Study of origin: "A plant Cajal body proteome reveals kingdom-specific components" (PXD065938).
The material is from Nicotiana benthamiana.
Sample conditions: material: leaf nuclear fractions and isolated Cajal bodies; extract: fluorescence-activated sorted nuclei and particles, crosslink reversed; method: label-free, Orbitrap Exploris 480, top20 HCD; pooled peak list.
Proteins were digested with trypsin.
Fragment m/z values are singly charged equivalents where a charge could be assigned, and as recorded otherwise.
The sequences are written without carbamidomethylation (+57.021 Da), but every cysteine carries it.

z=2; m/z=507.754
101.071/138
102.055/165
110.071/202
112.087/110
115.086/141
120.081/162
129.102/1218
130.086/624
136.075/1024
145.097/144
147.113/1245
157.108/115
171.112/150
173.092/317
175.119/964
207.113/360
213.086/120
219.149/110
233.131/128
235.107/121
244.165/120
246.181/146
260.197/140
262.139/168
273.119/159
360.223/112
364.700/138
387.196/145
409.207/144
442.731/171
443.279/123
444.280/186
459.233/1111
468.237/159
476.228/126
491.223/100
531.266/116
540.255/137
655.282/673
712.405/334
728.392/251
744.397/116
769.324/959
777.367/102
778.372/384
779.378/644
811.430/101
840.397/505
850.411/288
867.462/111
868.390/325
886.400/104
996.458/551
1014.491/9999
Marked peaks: 147.113 is y1 +K, 246.181 is y2 +V, 360.223 is y3 +N, 540.255 is b4, 655.282 is b5 +D, 769.324 is b6 +N, 868.390 is b7 +V, 129.102 is y1-H2O, 130.086 is y1-NH3, 840.397 is a7, 1014.491 is prec, 112.087 is imm(R-NH3), 136.075 is imm(Y)
Proposed peptide: RGYYDNVK [confident]
Mods: none
Chemical formula: C45H67N13O14
Matched intensity: 64%
Bond coverage: 4 of 7
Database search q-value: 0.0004
Observed mass: 1013.493 Da